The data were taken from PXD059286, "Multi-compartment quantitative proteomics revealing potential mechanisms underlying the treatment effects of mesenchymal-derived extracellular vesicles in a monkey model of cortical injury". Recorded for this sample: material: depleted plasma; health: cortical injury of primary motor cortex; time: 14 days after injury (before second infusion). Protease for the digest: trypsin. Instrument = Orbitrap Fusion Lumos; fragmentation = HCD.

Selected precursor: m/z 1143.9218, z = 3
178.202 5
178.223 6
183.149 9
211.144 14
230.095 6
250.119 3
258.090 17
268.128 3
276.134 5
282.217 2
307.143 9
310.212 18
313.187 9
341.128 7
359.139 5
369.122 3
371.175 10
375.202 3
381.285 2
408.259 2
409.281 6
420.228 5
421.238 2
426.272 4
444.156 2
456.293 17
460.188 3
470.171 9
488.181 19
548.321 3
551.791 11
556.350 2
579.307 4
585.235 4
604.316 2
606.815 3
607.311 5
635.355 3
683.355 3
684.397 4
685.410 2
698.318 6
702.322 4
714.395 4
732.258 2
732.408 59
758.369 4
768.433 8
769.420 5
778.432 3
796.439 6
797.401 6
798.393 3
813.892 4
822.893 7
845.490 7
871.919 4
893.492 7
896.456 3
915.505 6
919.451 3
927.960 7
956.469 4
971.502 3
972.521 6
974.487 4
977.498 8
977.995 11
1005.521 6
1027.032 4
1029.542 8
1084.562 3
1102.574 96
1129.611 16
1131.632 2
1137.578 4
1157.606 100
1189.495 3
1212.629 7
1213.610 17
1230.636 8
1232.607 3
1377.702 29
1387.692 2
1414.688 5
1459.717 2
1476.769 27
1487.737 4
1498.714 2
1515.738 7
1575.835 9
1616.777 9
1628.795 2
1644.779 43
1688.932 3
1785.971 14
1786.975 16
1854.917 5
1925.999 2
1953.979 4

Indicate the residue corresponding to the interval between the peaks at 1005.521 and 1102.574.
They sit 97.053 apart, and that matches proline (P) (residue mass 97.053).

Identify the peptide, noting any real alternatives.
1) SVLRPSQFGGQPC[Carbamidomethyl]TEPLVVFQPC[Carbamidomethyl]IPSKLC[Carbamidomethyl]K (almost certain)

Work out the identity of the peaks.
183.149 is internal PL-CO; 211.144 is internal PL; 230.095 is internal PC[Carbamidomethyl]-CO; 258.090 is internal PC[Carbamidomethyl]; 276.134 is internal QF; 307.143 is y2; 310.212 is internal PLV; 313.187 is internal PSK; 341.128 is internal PC[Carbamidomethyl]T-H2O; 359.139 is internal PC[Carbamidomethyl]T; 371.175 is internal PC[Carbamidomethyl]I; 375.202 is internal VFQ; 409.281 is internal PLVV; 420.228 is y3; 426.272 is internal IPSK; 456.293 is b4; 488.181 is internal PC[Carbamidomethyl]TE; 548.321 is y4; 551.791 is y9²⁺; 556.350 is internal PLVVF; 579.307 is b11²⁺; 585.235 is internal PC[Carbamidomethyl]TEP; 606.815 is y10-H2O²⁺; 607.311 is y10-NH3²⁺; 635.355 is y5; 683.355 is internal PC[Carbamidomethyl]IPSK; 698.318 is internal PC[Carbamidomethyl]TEPL; 714.395 is y6-H2O; 732.408 is y6; 758.369 is b14²⁺; 768.433 is b7; 813.892 is b15-H2O²⁺; 822.893 is b15²⁺; 845.490 is y7; 893.492 is y15²⁺; 915.505 is b8; 919.451 is b17-NH3²⁺; 927.960 is b17²⁺; 972.521 is b9; 977.498 is b18²⁺; 977.995 is b18²⁺ isotope; 1005.521 is y8; 1027.032 is b19²⁺; 1029.542 is b10; 1084.562 is y9-H2O; 1102.574 is y9; 1129.611 is a11; 1157.606 is b11; 1212.629 is y10-H2O; 1213.610 is y10-NH3; 1230.636 is y10; 1377.702 is y11; 1414.688 is b13; 1476.769 is y12; 1487.737 is y26²⁺; 1498.714 is b14-NH3; 1515.738 is b14; 1575.835 is y13; 1616.777 is a15; 1644.779 is b15; 1688.932 is y14; 1785.971 is y15; 1786.975 is y15 isotope; 1854.917 is b17; 1925.999 is a18; 1953.979 is b18